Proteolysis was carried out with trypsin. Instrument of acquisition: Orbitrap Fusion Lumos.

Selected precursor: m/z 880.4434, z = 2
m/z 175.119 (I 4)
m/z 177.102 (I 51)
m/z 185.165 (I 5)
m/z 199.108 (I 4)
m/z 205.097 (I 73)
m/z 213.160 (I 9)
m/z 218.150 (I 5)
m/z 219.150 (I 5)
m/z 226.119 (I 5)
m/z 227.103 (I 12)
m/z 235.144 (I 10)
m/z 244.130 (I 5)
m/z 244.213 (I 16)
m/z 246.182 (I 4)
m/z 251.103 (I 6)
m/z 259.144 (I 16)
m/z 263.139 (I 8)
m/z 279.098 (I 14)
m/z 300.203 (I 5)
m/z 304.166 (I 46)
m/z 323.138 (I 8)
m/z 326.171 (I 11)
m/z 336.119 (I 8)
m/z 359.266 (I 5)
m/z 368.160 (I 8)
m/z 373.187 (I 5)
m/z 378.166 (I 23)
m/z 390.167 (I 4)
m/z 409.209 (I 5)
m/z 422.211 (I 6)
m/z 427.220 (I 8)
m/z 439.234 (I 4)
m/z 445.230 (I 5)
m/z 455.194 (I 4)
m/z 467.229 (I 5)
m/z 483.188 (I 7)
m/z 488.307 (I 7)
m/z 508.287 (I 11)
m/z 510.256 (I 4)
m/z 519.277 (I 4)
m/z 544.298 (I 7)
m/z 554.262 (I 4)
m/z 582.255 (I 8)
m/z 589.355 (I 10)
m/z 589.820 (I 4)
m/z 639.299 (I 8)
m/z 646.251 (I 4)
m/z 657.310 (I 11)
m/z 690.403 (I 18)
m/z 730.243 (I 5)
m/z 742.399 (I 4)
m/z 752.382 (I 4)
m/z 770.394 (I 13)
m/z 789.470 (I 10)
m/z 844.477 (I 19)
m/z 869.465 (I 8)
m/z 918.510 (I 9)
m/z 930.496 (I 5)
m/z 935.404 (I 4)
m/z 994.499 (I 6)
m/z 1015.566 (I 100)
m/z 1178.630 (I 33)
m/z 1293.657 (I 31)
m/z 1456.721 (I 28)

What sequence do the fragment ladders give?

Precursor: m/z 880.4434; charge: 2+; neutral mass: 1758.872 Da.

y series from the C-terminal end, starting value H2O + H+ (19.018):
y2 246.182: +227.164 = a gap that may be K + V (this step gives no order)
y3 359.266: +113.084 = L/I
y4 488.307: +129.041 = E
y5 589.355: +101.048 = T
y6 690.403: +101.048 = T
y7 789.470: +99.067 = V
y8 918.510: +129.040 = E
y9 1015.566: +97.056 = P
y10 1178.630: +163.064 = Y
y11 1293.657: +115.027 = D
y12 1456.721: +163.064 = Y
Gap from the last y ion to MH+: 303.16 = a gap that may be F + R (this step gives no order)

Starting from a proton (1.007), the b series reads from the N-terminus:
b2 205.097: +204.090 = a gap that may be F + G (this step gives no order)
b3 304.166: +99.069 = V
b4 467.229: +163.063 = Y
b5 582.255: +115.026 = D

Sequence with mass gaps: [gap 204.090]VYDYPEVTTEL[gap 227.164]. I and L are not distinguished.

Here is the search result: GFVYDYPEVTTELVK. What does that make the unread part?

204.090: GF, 204.090 by calculation
227.164: VK, 227.163 by calculation
Whole peptide: calculated 1758.872 Da, measured 1758.872.

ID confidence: near certain, 99%
What each peak is: 177.102 -> a2; 185.165 -> LV-CO internal; 199.108 -> PE-CO internal; 205.097 -> b2; 213.160 -> LV internal; 227.103 -> PE internal; 235.144 -> VY-CO internal; 246.182 -> y2; 251.103 -> YD-CO internal; 263.139 -> VY internal; 279.098 -> YD internal; 304.166 -> b3; 326.171 -> PEV internal; 359.266 -> y3; 378.166 -> VYD internal; 390.167 -> YPE internal; 427.220 -> PEVT internal; 439.234 -> a4; 445.230 -> TTEL internal; 467.229 -> b4; 488.307 -> y4; 508.287 -> y9++; 554.262 -> a5; 582.255 -> b5; 589.355 -> y5; 589.820 -> y10++; 657.310 -> PEVTTE internal; 690.403 -> y6; 789.470 -> y7; 918.510 -> y8; 1015.566 -> y9; 1178.630 -> y10; 1293.657 -> y11; 1456.721 -> y12